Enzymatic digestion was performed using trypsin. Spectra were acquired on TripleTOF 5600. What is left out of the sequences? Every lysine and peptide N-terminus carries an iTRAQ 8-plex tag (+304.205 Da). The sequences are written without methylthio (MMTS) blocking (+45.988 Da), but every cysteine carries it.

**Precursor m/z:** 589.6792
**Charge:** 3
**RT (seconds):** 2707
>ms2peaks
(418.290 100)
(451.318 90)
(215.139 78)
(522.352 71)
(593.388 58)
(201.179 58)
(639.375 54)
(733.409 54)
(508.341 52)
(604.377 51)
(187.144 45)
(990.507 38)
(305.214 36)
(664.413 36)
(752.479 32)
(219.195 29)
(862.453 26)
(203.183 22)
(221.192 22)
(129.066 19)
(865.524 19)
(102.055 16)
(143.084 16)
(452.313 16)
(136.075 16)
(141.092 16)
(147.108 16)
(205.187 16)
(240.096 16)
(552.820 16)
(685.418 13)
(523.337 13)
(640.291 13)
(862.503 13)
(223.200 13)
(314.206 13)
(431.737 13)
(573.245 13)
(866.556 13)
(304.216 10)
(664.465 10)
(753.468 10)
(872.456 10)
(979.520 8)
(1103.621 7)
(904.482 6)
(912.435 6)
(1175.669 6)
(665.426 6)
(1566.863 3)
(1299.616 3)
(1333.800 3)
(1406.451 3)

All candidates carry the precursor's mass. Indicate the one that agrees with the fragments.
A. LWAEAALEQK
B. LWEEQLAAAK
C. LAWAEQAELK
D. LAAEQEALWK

Final answer: B, LWEEQLAAAK.

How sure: 99%
Peaks accounted for:
ion	m/z
b1	418.290
y1	451.318
y2	522.352
y3	593.388
b3	733.409
b2	604.377
b5	990.507
y4	664.413
b4	862.453
imm E	102.055
b6	1103.621